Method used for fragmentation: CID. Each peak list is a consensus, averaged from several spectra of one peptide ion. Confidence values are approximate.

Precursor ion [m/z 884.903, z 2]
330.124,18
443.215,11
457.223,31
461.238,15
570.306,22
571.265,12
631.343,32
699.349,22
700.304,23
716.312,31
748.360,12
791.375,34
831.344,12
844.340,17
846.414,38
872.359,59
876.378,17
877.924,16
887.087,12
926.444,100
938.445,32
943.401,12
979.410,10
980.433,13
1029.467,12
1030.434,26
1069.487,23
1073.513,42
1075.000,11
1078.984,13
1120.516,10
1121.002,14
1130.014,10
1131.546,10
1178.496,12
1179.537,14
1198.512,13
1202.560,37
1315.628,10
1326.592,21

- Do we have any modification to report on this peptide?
  Yes, record carbamidomethylation on C9.

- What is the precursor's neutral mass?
  By the relation M = (m/z − 1.00728) × 2, M is 1767.791 Da.

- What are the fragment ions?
  y4: 461.24
y6 +GL: 631.34
y7 +C[Carbamidomethyl]: 791.38
y8 +F: 938.45
y9 +M: 1069.49
y10 +E: 1198.51
y11 +Q: 1326.59
b3 +VDD: 330.12
b4 +L: 443.22
b5 +Q: 571.27
b6 +E: 700.30
b7 +M: 831.34
p-NH3^2+: 876.38

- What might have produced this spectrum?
  VDDLQEMFC[Carbamidomethyl]GLQSAR
Confidence: 99%